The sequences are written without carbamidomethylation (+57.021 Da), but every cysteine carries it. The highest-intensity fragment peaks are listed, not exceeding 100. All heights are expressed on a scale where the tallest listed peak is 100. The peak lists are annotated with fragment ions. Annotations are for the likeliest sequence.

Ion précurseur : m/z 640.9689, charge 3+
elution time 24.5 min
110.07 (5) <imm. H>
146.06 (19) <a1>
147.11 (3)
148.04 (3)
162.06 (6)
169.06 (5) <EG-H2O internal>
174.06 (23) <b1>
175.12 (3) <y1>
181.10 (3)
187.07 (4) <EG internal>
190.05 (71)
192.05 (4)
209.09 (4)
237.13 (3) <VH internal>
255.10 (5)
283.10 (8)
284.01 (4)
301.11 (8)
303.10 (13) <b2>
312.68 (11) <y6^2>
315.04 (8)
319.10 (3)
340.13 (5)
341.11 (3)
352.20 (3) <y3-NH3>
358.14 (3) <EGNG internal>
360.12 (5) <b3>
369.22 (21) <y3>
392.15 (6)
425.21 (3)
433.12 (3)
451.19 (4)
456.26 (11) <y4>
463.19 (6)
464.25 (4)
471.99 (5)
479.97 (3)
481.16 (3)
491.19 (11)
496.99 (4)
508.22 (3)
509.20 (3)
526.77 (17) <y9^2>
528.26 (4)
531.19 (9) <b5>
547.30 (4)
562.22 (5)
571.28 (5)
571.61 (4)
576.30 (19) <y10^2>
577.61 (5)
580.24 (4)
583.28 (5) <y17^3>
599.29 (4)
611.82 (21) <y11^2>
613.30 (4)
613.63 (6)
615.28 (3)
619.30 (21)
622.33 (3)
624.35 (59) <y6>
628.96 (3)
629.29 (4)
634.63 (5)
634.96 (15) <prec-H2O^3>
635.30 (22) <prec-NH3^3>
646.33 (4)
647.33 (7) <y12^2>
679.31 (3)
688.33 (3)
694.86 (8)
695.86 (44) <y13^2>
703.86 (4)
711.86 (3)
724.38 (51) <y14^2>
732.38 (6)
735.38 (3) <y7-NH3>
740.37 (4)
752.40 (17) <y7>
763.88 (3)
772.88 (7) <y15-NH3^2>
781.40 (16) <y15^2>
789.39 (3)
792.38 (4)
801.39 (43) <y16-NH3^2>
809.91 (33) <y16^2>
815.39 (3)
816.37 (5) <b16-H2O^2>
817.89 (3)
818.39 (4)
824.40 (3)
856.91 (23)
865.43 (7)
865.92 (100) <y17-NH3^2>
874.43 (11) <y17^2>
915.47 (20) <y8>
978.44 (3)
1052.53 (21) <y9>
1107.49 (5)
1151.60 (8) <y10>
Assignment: (+42.01)-MEGNGPAAVHYQPASPPR (almost certain)
Chemical formula: C83H125N25O26S
Theoretical neutral mass: 1919.8948 Da
Error: -5.2 ppm
Cleavages seen: 15 of 17

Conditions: The sample material stems from Homo sapiens. The proteins underwent trypsin digestion. Fragmentation technique: HCD.